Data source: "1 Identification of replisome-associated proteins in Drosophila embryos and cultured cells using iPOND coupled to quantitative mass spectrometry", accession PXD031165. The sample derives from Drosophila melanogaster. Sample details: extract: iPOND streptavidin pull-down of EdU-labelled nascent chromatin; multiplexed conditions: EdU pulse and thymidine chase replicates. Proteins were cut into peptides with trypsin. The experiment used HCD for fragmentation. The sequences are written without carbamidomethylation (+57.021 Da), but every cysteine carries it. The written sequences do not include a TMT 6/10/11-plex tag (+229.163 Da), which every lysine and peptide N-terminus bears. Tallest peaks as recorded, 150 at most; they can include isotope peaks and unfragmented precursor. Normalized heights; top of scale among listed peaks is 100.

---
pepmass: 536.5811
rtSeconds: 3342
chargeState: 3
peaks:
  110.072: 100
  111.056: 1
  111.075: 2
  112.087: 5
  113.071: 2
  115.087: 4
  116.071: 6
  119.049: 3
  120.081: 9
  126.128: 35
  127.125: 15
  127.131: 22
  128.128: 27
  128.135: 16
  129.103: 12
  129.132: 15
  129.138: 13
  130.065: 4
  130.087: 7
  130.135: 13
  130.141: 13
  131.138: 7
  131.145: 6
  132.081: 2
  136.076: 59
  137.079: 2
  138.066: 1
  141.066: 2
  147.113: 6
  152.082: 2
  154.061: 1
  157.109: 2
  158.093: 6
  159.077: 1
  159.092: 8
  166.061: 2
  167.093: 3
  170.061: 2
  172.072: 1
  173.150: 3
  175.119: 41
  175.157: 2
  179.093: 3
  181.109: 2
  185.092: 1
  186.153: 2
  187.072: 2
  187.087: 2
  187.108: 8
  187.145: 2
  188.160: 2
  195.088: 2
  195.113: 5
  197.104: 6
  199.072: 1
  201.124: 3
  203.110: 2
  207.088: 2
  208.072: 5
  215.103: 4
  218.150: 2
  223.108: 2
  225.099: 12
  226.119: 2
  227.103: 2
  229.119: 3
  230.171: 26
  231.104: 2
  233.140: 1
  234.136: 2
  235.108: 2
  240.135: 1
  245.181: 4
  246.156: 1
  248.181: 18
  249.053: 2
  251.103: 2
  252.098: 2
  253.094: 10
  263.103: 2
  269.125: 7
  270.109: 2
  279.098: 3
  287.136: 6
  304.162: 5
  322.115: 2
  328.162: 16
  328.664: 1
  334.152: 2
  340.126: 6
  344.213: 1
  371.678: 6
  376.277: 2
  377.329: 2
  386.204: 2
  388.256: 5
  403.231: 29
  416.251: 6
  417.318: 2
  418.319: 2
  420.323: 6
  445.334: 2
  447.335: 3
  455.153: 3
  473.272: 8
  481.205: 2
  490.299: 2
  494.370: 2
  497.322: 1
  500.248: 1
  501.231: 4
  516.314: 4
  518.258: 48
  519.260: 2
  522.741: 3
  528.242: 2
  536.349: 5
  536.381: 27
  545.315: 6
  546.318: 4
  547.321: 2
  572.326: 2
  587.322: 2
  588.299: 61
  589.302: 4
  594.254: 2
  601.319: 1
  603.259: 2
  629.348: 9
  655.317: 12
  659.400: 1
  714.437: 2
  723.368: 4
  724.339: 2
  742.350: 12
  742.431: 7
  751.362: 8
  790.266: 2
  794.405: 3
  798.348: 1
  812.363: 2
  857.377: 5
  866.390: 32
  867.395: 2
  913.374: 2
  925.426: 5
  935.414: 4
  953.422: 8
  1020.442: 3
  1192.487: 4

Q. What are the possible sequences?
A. WGDYDSHDVER (0.99)

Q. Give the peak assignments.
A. y1 +R (175.119), y2 +E (304.162), y3 +V (403.231), y4 +D (518.258), y5 +H (655.317), y5 2+ (328.162), y6 +S (742.350), y6 2+ (371.678), y7 +D (857.377), y8 +Y (1020.442), y10 +GD (1192.487), b1 +W (416.251), b2 +G (473.272), b3 +D (588.299), b4 +Y (751.362), b5 +D (866.390), b6 +S (953.422), b8 2+ +HD (603.259), y1-H2O (157.109), y1-NH3 (158.093), y2-NH3 (287.136), y3-NH3 (386.204), y4-H2O (500.248), y4-NH3 (501.231), y6-H2O (724.339), b6-H2O (935.414), b8-H2O 2+ (594.254), a1 (388.256), a4 (723.368), a6 (925.426), int DV-CO (187.108), int SH-CO (197.104), int VE-CO (201.124), int SH-H2O (207.088), int DV (215.103), int SH (225.099), int VE (229.119), int DY-CO (251.103), int HD (253.094), int DY (279.098), int DSH-H2O (322.115), int DSH (340.126), int DSHD (455.153), int HDVE (481.205), H immonium (110.072), R-NH3 immonium (112.087), Y immonium (136.076), W immonium (159.092), tag ion (230.171), tag reporter (126.128), tag reporter (127.125), tag reporter (127.131), tag reporter (128.128), tag reporter (128.135), tag reporter (129.132), tag reporter (129.138), tag reporter (130.135), tag reporter (130.141), tag reporter (131.138), tag reporter (131.145), H immonium iso1 (111.075), Y immonium iso1 (137.079), y5 2+ iso1 (328.664), y4 iso1 (519.260), b3 iso1 (589.302), b5 iso1 (867.395)

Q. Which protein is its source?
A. Pre-mRNA-processing-splicing factor 8 (Prp8, A1Z8U0), residues 1728 to 1738.